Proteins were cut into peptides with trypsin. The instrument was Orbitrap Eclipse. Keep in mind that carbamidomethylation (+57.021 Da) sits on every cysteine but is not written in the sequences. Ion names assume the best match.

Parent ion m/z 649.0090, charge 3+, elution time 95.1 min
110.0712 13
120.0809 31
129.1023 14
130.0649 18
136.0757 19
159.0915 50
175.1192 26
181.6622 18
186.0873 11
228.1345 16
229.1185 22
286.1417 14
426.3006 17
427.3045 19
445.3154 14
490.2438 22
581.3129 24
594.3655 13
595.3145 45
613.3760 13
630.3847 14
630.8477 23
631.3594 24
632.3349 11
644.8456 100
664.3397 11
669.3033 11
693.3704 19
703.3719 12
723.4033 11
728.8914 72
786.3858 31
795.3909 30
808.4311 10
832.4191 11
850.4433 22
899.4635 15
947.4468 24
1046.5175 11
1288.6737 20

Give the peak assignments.
899.46: y16^2+, 795.39: b6, 490.24: b8^2+ +PS, 595.31: b10^2+ +PI, 1288.67: b11 +V, 644.85: b11^2+, 693.37: b12^2+ +P, 728.89: b13^2+ +A, 850.44: b15^2+ +WG, 228.13: y2-H2O, 229.12: y2-NH3, 286.14: y3-NH3, 186.09: internal GQ, 110.07: imm(H), 120.08: imm(F), 159.09: imm(W)

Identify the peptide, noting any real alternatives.
* FREQPHPSPIVPAWGQV (99%)
Likely co-fragmented peptide: SLHDSFVIVDEAQSLER, charge 3, m/z 648.99; its peaks: 175.12: y1, 632.33: y5, 703.37: y6, 786.39: b7, 832.42: y7, 947.45: y8, 1046.52: y9